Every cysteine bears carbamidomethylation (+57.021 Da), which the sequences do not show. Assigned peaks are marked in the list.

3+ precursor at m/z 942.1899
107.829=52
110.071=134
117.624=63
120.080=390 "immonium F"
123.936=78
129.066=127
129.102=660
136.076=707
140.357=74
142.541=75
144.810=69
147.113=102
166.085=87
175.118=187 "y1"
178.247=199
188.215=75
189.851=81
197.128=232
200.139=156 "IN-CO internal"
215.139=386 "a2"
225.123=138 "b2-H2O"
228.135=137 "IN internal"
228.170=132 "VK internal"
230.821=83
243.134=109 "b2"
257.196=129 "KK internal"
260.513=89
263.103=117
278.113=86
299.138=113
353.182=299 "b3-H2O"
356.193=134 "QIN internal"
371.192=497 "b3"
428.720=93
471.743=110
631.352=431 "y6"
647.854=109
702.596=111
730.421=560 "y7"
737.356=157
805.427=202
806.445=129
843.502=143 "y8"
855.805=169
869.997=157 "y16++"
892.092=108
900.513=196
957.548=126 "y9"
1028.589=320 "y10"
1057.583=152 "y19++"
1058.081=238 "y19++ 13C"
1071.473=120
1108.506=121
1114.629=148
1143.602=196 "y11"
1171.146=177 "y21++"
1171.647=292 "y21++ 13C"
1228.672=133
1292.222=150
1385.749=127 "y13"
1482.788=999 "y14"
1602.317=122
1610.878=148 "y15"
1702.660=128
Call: EIQINIFEVKKPELDANIVGTNIAR
Probability correct: 0.99
Runners-up: none
Elemental formula: C126H210N34O39 | Error: -0.6 ppm | Explained intensity: 55% | Bonds covered: 15 of 24 | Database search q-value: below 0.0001 | Residues whose order the peaks leave open: E1-I2, N5-I6, F7-V9, E13-L14, G20-A24

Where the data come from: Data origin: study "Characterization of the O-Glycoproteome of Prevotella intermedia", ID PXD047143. Taxon: Prevotella intermedia ATCC 25611 = DSM 20706. Sample conditions: strain: ATCC 25611. The proteins were cleaved with trypsin. The experiment used Orbitrap Fusion Lumos as its mass spectrometer.